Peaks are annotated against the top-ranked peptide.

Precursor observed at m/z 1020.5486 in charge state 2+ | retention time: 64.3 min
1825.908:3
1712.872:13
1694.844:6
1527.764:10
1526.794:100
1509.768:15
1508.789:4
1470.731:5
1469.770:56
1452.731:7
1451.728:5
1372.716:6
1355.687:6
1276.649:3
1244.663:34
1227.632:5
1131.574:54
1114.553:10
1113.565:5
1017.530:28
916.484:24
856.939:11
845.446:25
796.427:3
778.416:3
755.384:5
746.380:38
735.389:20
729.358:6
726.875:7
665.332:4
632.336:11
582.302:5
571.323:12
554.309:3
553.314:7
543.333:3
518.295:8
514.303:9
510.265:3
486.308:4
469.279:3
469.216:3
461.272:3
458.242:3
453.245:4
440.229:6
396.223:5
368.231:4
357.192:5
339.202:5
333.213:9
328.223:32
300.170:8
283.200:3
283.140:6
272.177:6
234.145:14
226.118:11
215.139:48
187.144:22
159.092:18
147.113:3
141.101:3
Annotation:
y15 1526.794
y14 1469.770
y11 1131.574
b2 215.139
y7 746.380
y12 1244.663
b3 328.223
y10 1017.530
y8 845.446
y9 916.484
a2 187.144
y14 2+ 735.389
imm W 159.092
y15-NH3 1509.768
y2 234.145
y16 1712.872
b5 571.323
y6 632.336
internal PQ 226.118
y16 2+ 856.939
y11-NH3 1114.553
b4 514.303
y3 333.213
internal LW 300.170
y5 518.295
b5-H2O 553.314
y14-NH3 2+ 726.875
y14-NH3 1452.731
internal LW-CO 272.177
internal GPQ 283.140
y13 1372.716
y7-NH3 729.358
y13-NH3 1355.687
internal LWG 357.192
y11-H2O 1113.565
internal GPQL 396.223
y12-NH3 1227.632
internal PQL 339.202
y15-NH3 2+ 755.384
a4 486.308
internal PQLN 453.245
y15-H2O 1508.789
internal WGPQ 469.216
y1 147.113
a5 543.333
b7 796.427
y4 461.272
Likeliest peptide: TILWGPQLNTAVNNGQVSK [99%]
Modifications: none; Molecular formula: C90H146N26O28; Calculated monoisotopic mass: 2039.0800 Da; Precursor mass error: +1.3 ppm; Taxon: Sordaria macrospora

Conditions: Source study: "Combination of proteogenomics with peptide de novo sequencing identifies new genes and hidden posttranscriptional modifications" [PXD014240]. Source organism: Sordaria macrospora. Sample conditions: strain: R19027 (wild type); genotype: wild type; genome: PRJNA391581; material: mycelium; time: 7 days; medium: BMM liquid medium; method: trypsin digestion, pH 8. Protease: trypsin.